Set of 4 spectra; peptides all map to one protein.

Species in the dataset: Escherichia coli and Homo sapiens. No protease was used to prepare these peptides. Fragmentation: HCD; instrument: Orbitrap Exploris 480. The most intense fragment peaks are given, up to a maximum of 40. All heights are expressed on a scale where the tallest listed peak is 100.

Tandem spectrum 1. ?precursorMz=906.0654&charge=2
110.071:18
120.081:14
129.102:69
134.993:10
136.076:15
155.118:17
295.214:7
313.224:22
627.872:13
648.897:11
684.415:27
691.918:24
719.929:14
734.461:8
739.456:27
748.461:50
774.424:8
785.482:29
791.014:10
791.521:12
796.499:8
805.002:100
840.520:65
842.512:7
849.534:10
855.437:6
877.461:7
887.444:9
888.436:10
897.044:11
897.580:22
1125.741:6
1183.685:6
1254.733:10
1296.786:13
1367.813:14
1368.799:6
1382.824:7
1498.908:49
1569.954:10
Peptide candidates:
- KLAPEFAKRNVKLIAL [0.99]
Identified fragments:
805.002 → b14²⁺
840.520 → b15²⁺
748.461 → b13²⁺
1498.908 → y13
785.482 → y14²⁺
739.456 → b13-H2O²⁺
691.918 → b12²⁺
313.224 → b3
120.081 → Imm-F
627.872 → b11²⁺
1569.954 → y14
1254.733 → b11
796.499 → b14-NH3²⁺
1382.824 → b12
295.214 → b3-H2O
1125.741 → y10

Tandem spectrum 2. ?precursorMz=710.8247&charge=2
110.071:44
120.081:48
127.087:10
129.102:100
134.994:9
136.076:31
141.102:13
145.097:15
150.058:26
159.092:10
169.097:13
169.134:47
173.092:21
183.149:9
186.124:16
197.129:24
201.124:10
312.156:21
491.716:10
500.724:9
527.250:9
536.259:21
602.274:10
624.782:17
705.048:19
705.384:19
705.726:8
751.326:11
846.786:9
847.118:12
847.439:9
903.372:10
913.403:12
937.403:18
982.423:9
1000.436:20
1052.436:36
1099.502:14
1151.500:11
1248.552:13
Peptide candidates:
- ATPVDWKDGDSVM [0.99]
Identified fragments:
1052.436 → y9
150.058 → y1
173.092 → b2
312.156 → internal PVD
937.403 → y8
624.782 → y11²⁺
145.097 → a2
1248.552 → y11
751.326 → y7
1151.500 → y10
159.092 → Imm-W

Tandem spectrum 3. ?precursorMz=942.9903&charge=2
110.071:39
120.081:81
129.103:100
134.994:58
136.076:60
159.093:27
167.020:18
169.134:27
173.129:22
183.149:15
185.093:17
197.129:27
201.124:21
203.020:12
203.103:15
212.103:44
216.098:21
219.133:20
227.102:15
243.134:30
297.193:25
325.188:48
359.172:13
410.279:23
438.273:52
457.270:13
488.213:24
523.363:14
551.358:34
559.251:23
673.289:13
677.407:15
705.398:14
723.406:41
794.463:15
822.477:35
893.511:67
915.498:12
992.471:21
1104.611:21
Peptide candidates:
- PGGLLLGDVAPNFEANTTV [0.99]
Identified fragments:
120.081 → Imm-F
893.511 → b10
438.273 → b5
325.188 → b4
212.103 → b3
723.406 → b8
822.477 → b9
551.358 → b6
297.193 → a4
488.213 → internal PNFE
410.279 → a5
559.251 → internal PNFEA
201.124 → y2-H2O
216.098 → internal NT
1104.611 → b12
992.471 → y9
219.133 → y2
185.093 → internal TT-H2O
203.103 → internal TT
705.398 → b8-H2O
523.363 → a6
359.172 → internal PNF

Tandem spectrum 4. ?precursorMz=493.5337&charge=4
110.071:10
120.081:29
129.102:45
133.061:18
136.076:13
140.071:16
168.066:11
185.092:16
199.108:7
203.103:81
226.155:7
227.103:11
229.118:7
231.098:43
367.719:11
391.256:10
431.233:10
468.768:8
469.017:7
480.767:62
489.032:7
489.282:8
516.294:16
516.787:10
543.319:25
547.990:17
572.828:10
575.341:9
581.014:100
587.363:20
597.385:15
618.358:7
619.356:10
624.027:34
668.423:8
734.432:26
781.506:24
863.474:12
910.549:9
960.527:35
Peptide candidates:
- TELGRAAKLAPEFAKRNV [0.99]
Identified fragments:
581.014 → y16³⁺
203.103 → a2
480.767 → y8²⁺
231.098 → b2
960.527 → y8
624.027 → y17³⁺
120.081 → Imm-F
734.432 → y6
543.319 → y15³⁺
587.363 → y5
863.474 → y7
227.103 → internal PE
367.719 → y6²⁺
572.828 → y10²⁺
619.356 → b12²⁺
489.282 → precursor-NH3⁴⁺
199.108 → internal PE-CO
489.032 → precursor-H2O⁴⁺

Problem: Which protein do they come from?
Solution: Peroxiredoxin-6 (PRDX6, P30041, Homo sapiens).

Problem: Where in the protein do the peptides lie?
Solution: PGGLLLGDVAPNFEANTTV (2-20), TELGRAAKLAPEFAKRNV (49-66), KLAPEFAKRNVKLIAL (56-71), ATPVDWKDGDSVM (176-188).

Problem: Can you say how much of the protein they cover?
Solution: 55 of 224 residues (25%).